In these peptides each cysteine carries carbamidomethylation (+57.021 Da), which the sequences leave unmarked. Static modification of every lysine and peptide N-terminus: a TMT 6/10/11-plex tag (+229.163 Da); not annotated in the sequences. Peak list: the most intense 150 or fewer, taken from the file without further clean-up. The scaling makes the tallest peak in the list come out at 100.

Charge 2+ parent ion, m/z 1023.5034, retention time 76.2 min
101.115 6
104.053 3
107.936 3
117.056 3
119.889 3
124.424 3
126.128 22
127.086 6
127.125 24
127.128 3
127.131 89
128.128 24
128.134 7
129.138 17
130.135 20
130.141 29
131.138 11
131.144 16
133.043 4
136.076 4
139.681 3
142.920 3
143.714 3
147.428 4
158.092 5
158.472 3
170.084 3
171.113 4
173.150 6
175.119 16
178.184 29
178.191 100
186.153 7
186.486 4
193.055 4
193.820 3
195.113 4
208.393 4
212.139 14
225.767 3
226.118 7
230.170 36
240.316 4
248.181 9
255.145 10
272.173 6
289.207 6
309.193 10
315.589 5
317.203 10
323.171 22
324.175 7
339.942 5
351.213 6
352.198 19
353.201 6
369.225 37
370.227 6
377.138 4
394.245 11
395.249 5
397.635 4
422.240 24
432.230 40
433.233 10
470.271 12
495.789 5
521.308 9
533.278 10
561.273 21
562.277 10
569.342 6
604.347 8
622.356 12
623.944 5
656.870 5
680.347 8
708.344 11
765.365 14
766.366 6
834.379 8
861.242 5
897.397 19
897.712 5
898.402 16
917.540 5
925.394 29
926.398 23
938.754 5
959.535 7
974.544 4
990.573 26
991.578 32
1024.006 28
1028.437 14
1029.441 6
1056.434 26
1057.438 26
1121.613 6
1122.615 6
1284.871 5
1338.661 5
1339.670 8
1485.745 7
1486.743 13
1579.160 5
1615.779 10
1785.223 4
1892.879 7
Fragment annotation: y1 at 175.119 | y2 at 272.173 | y3 at 369.225 | y4 at 470.271 | y5 at 569.342 | y9 at 990.573 | y9 2+ at 495.789 | y10 at 1121.613 | y12 at 1338.661 | y13 at 1485.745 | b1 at 317.203 | b2 at 432.230 | b3 at 561.273 | b4 at 708.344 | b5 at 765.365 | b6 at 925.394 | b7 at 1056.434 | y1-NH3 at 158.092 | y2-NH3 at 255.145 | y3-H2O at 351.213 | y3-NH3 at 352.198 | a1 at 289.207 | a3 at 533.278 | a4 at 680.347 | a6 at 897.397 | a7 at 1028.437 | internal-PPQ at 323.171 | internal-PPQV at 422.240 | internal-PPQVV at 521.308 | internal-PPQVVT at 622.356 | M immonium at 104.053 | C(cam) immonium at 133.043 | tag ion at 230.170 | reporter ion at 126.128 | reporter ion at 127.125 | reporter ion at 127.128 | reporter ion at 127.131 | reporter ion at 128.128 | reporter ion at 128.134 | reporter ion at 129.138 | reporter ion at 130.135 | reporter ion at 130.141 | reporter ion at 131.138 | reporter ion at 131.144 | internal-PPQ isotope at 324.175 | y3-NH3 isotope at 353.201 | y3 isotope at 370.227 | b2 isotope at 433.233 | b3 isotope at 562.277 | b5 isotope at 766.366 | a6 isotope at 898.402 | b6 isotope at 926.398 | y9 isotope at 991.578 | a7 isotope at 1029.441 | b7 isotope at 1057.438 | y10 isotope at 1122.615 | y12 isotope at 1339.670 | y13 isotope at 1486.743
Ranking:
1) SDEFGCMPPQVVTPPR (confidence 99%)
Chemical formula: C86[13C]4H141N22[15N]O27S2; Mass error: +0.5 ppm; Share of listed intensity explained: 69%; Cleavages seen: 12 of 15; Taxon: Homo sapiens; Precursor neutral mass: 2044.992 Da; Order not shown by the fragments: P8-V11

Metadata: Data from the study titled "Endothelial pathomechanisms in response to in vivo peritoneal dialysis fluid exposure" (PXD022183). The sample derives from Homo sapiens. The study examines how exposure to conventional glucose-based peritoneal dialysis fluid changes the proteome of peritoneal vascular endothelium. Omental arterioles were micro-dissected from biopsies of children on peritoneal dialysis and of age-matched controls with normal renal function, then compared by TMT multiplexed proteomics; a parallel in vitro endothelial cell model tested dialysis fluid with and without alanyl-glutamine. Peptides were produced with trypsin as the protease. Instrument used: Q Exactive. Fragmentation used: HCD.